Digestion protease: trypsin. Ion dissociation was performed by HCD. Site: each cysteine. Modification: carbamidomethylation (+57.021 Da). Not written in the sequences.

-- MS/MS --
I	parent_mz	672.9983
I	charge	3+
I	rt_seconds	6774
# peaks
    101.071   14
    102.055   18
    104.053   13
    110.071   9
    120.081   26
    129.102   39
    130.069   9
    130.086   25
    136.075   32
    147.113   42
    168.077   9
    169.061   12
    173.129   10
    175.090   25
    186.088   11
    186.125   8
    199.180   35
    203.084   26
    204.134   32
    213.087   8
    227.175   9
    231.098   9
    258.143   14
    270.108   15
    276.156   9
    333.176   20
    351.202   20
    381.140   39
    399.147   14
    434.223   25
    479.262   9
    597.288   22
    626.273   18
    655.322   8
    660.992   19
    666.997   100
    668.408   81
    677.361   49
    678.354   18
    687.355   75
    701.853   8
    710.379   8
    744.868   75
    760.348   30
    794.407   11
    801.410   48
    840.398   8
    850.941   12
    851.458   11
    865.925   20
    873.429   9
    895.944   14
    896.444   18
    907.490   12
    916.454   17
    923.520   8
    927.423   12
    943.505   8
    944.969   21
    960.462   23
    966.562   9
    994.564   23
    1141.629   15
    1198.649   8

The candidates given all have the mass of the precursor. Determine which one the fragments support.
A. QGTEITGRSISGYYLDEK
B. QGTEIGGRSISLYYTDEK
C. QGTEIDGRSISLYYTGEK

Answer C: QGTEIDGRSISLYYTGEK. A count of matched b and y ions gives 8 for A, 8 for B and 15 for C.

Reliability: 99%
Fragment matches: {"y1": 147.113, "y2": 276.156, "y3": 333.176, "y4": 434.223, "y5": 597.288, "y6": 760.348, "y7": 873.429, "y8": 960.462, "y12²⁺": 687.355, "y13²⁺": 744.868, "y14²⁺": 801.410, "y15²⁺": 865.925, "y16²⁺": 916.454, "y17²⁺": 944.969, "b2": 186.088, "y1-H2O": 129.102, "y1-NH3": 130.086, "y2-H2O": 258.143, "y2-NH3²⁺": 130.069, "y12-H2O²⁺": 678.354, "b2-H2O": 168.077, "b2-NH3": 169.061, "b3-NH3": 270.108, "b4-NH3": 399.147, "b6-H2O": 626.273, "b9-NH3": 927.423, "b13-H2O²⁺": 701.853, "a1": 101.071, "precursor-H2O³⁺": 666.997, "internal-TE-H2O": 213.087, "internal-TE": 231.098, "immonium E": 102.055, "immonium Y": 136.075}